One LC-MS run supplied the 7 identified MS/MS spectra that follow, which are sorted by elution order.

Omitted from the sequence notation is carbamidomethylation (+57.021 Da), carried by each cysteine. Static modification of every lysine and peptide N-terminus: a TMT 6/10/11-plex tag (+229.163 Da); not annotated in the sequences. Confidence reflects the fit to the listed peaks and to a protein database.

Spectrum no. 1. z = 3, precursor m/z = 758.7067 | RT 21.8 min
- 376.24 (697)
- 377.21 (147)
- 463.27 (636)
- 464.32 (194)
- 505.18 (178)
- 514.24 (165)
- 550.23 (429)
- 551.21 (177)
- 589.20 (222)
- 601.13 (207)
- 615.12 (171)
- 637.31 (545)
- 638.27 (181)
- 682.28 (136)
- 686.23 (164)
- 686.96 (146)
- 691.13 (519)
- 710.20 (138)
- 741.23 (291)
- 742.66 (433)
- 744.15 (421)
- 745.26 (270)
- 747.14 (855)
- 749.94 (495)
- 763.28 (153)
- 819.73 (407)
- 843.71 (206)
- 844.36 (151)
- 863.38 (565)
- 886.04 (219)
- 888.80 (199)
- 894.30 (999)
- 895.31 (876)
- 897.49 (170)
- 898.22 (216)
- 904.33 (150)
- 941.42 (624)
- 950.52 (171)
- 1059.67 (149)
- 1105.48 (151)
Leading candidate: IQYEMPLCDEESSSK
Certainty: confident
Modified residues: only the fixed ones
Precursor error: +0.9 ppm
Share of listed intensity explained: 44%
Protein: Synaptophysin-like protein 2 (SYPL2, Q5VXT5)
Matched peaks:
* 376.24 = y1
* 377.21 = y1 isotope
* 463.27 = y2
* 464.32 = y2 isotope
* 550.23 = y3
* 551.21 = y3 isotope
* 637.31 = y4
* 638.27 = y4 isotope
* 691.13 = y10++
* 763.28 = b4
* 819.73 = b11++
* 863.38 = b12++
* 894.30 = b5
* 897.49 = b13-H2O++

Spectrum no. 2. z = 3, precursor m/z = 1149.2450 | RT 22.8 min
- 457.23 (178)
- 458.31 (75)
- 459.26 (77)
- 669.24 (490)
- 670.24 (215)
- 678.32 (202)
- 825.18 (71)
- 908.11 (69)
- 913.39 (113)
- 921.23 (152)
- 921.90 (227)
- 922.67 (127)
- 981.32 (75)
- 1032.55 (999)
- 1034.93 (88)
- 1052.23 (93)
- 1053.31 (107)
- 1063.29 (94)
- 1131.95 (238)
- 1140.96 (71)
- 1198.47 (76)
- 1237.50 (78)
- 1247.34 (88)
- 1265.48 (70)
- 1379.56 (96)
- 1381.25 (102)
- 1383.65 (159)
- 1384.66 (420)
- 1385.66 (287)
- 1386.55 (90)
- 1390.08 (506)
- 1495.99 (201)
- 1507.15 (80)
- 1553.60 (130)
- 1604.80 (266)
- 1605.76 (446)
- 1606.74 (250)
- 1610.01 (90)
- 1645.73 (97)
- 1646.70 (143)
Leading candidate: LNPDGVETVNDTKPELNVASSEGGEMER
Certainty: probable
Modified residues: only the fixed ones
Precursor error: +1.4 ppm
Share of listed intensity explained: 36%
Protein: Microtubule-actin cross-linking factor 1, isoforms 6/7 (MACF1, O94854)
Matched peaks:
* 457.23 = b2
* 458.31 = b2 isotope
* 669.24 = b4
* 670.24 = b4 isotope
* 678.32 = y6
* 825.18 = b6
* 921.90 = b13++
* 981.32 = y9
* 1034.93 = b15++
* 1052.23 = y10
* 1237.50 = y21-H2O++
* 1265.48 = y12
* 1383.65 = b11
* 1384.66 = b22++
* 1604.80 = y15

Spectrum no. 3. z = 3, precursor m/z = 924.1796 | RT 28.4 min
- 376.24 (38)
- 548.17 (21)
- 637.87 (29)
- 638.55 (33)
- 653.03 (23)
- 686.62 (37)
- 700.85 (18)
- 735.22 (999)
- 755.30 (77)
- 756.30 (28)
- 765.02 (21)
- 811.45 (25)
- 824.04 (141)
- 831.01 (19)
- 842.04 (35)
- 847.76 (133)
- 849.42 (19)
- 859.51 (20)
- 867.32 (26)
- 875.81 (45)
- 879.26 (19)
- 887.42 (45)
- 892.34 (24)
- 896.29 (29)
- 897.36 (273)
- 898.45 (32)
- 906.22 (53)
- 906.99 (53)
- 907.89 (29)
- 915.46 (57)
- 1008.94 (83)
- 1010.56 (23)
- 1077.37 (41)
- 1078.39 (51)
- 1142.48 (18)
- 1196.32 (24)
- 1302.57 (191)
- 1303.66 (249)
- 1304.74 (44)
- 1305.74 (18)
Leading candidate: EEPGLPPQPQPPPPPLPQPGDK
Certainty: probable
Modified residues: only the fixed ones
Precursor error: +2.3 ppm
Share of listed intensity explained: 50%
Protein: Insulin receptor substrate 2 (IRS2, Q9Y4H2)
Matched peaks:
* 376.24 = y1
* 548.17 = y3
* 637.87 = y10++
* 686.62 = y11++
* 735.22 = y12++
* 847.76 = y14++
* 1008.94 = y17++
* 1077.37 = b8
* 1302.57 = b10

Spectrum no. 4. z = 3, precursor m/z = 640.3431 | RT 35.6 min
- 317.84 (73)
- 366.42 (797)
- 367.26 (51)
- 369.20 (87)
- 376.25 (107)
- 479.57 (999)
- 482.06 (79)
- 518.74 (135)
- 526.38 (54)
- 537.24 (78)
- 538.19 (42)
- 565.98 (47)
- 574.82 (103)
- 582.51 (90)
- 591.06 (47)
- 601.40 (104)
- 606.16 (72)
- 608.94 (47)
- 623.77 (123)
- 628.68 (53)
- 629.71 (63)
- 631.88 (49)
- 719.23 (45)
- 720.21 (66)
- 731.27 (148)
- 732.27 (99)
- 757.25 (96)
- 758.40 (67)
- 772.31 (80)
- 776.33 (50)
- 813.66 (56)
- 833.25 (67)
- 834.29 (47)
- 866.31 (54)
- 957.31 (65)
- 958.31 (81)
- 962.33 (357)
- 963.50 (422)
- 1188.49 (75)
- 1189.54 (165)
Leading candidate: LDFDLEPEPPPAPPR
Certainty: confident
Modified residues: only the fixed ones
Precursor error: +1.8 ppm
Share of listed intensity explained: 52%
Protein: Serine/threonine-protein kinase N2 (PKN2, Q16513)
Matched peaks:
* 366.42 = y7++
* 369.20 = y3
* 479.57 = y9++
* 537.24 = y5
* 720.21 = b4
* 731.27 = y7 or y13++
* 833.25 = b5
* 834.29 = b5 isotope
* 957.31 = y9
* 962.33 = b6
* 1188.49 = b8

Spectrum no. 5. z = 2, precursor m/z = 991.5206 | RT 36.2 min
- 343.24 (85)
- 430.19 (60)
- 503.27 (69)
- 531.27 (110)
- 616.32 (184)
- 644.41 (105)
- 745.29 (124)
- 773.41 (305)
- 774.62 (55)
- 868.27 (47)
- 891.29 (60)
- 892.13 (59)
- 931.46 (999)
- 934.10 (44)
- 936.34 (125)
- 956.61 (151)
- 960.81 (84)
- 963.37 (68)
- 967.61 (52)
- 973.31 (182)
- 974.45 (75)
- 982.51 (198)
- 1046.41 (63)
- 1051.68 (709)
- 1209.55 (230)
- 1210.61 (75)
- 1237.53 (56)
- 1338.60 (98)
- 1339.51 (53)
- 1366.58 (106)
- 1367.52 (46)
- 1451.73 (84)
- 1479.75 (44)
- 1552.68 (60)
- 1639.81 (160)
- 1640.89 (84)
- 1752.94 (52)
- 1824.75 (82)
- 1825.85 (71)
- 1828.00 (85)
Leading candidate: LSTLEYDGEEISGLAR
Certainty: confident
Modified residues: only the fixed ones
Precursor error: +3.0 ppm
Share of listed intensity explained: 77%
Protein: Semaphorin-6D (SEMA6D, Q8NFY4)
Matched peaks:
* 343.24 = b1
* 430.19 = b2
* 531.27 = b3
* 616.32 = y6
* 644.41 = b4
* 745.29 = y7
* 773.41 = b5
* 931.46 = y9
* 936.34 = b6
* 982.51 = p-H2O++
* 1046.41 = y10
* 1051.68 = b7
* 1209.55 = y11
* 1210.61 = y11 isotope
* 1237.53 = b9
* 1338.60 = y12
* 1339.51 = y12 isotope
* 1366.58 = b10
* 1367.52 = b10 isotope
* 1451.73 = y13
* 1479.75 = b11
* 1552.68 = y14
* 1639.81 = y15
* 1640.89 = y15 isotope

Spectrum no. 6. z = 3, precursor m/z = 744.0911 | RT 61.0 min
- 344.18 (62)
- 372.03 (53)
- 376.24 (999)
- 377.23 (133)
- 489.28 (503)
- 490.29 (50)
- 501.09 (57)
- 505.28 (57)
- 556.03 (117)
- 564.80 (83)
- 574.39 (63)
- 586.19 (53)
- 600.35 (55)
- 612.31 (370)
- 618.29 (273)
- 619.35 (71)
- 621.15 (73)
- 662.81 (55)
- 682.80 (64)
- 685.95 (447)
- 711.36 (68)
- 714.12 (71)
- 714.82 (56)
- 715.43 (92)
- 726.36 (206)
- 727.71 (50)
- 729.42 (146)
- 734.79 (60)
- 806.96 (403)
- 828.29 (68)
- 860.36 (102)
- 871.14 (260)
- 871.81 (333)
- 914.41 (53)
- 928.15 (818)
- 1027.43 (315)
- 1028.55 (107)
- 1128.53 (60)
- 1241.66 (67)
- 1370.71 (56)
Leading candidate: QQEVEAITLELEELK
Certainty: confident
Modified residues: only the fixed ones
Precursor error: +0.2 ppm
Share of listed intensity explained: 82%
Protein: Structural maintenance of chromosomes protein 2 (SMC2, O95347)
Matched peaks:
* 376.24 = y1
* 377.23 = y1 isotope
* 489.28 = y2
* 490.29 = y2 isotope
* 505.28 = b7-H2O++
* 556.03 = b8-H2O++
* 564.80 = b8++
* 600.35 = y3-H2O
* 612.31 = b9-H2O++
* 618.29 = y3
* 619.35 = y3 isotope
* 621.15 = b9++
* 685.95 = b10++
* 714.12 = b4
* 729.42 = y4-H2O
* 806.96 = b12++
* 860.36 = y5
* 871.81 = b13++
* 914.41 = b6
* 928.15 = b14++
* 1027.43 = b7
* 1028.55 = b7 isotope
* 1128.53 = b8
* 1241.66 = b9
* 1370.71 = b10

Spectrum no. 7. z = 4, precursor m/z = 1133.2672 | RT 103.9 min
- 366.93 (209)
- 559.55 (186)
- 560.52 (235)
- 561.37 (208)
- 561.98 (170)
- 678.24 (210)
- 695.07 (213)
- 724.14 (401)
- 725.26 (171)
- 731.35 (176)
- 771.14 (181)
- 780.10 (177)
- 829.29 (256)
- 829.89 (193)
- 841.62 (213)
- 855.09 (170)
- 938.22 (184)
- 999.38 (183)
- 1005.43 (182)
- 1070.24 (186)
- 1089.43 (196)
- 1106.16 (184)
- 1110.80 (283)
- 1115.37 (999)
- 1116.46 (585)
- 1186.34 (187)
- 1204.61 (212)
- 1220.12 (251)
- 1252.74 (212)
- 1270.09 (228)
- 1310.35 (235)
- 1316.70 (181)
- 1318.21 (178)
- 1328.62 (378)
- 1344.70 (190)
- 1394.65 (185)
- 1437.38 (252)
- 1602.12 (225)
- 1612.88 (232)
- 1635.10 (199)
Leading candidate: AVYDYSAADEDEVSFQDGDTIVNVQQIDDGWMYGTVER
Certainty: probable
Modified residues: only the fixed ones
Precursor error: +1.4 ppm
Share of listed intensity explained: 27%
Protein: LIM and SH3 domain protein 1 (LASP1, Q14847)
Matched peaks:
* 678.24 = b4
* 724.14 = y6
* 725.26 = y6 isotope
* 780.10 = b12++
* 841.62 = b5
* 999.38 = b7
* 1005.43 = y17++
* 1204.61 = b20++
* 1328.62 = y11
* 1437.38 = y25++
* 1602.12 = b27++

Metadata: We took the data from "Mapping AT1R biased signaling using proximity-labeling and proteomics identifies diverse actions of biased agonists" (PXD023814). Taxonomy: Homo sapiens. The peptides result from digestion with trypsin. Fragmentation used: CID. The fragment scans are low resolution (about ±0.5 m/z).